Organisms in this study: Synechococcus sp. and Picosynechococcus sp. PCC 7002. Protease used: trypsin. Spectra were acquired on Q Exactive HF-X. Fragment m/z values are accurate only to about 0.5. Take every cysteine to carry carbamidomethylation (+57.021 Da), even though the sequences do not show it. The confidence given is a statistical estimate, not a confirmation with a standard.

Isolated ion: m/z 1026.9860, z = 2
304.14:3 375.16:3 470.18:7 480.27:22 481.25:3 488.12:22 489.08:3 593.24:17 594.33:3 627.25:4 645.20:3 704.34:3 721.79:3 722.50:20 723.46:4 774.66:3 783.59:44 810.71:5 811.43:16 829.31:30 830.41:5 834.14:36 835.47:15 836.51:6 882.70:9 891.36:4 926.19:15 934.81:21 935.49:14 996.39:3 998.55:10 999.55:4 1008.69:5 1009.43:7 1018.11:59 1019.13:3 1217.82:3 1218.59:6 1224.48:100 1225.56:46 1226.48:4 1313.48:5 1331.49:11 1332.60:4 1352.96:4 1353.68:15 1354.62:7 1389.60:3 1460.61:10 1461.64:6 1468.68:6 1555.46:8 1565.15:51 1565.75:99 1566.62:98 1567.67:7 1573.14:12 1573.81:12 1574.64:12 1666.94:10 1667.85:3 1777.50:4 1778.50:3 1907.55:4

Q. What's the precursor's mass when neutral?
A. In daltons, 2051.957, from (m/z − 1.00728) × 2.

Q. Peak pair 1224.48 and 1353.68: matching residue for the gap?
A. The match is glutamate (E): gap 129.20, residue mass 129.04.

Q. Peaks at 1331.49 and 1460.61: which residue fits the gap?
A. The match is glutamate (E): gap 129.12, residue mass 129.04.

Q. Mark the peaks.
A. y4 = 480.27, y5 +I = 593.24, y6 +E = 722.50, y7 +L = 835.47, y8 +Y = 998.55, y10 +PE = 1224.48, y11 +E = 1353.68, y12 +D = 1468.68, y13 +P = 1565.75, y13^2 = 783.59, y14 +T = 1666.94, y14^2 = 834.14, y15^2 +D = 891.36, y16^2 +S = 934.81, b5 = 488.12, b8 +PDE = 829.31, b11 +PEY = 1218.59, b12 +L = 1331.49, b13 +E = 1460.61, b14 +I = 1573.81, y6-H2O = 704.34, y15-H2O^2 = 882.70, b5-H2O = 470.18, b8-H2O = 811.43, b12-H2O = 1313.48, b9 or y16-H2O^2 = 926.19, parent-H2O^2 = 1018.11, y4 13C = 481.25, b5 13C = 489.08, y5 13C = 594.33, y6 13C = 723.46, b8 13C = 830.41, y7 13C = 836.51, y8 13C = 999.55, y10 13C = 1225.56, b12 13C = 1332.60, y11 13C = 1354.62, b13 13C = 1461.64, y13 13C = 1566.62, b14 13C = 1574.64, y14 13C = 1667.85

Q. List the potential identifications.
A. AISDTPDEPEYLEIGFEK [almost certain]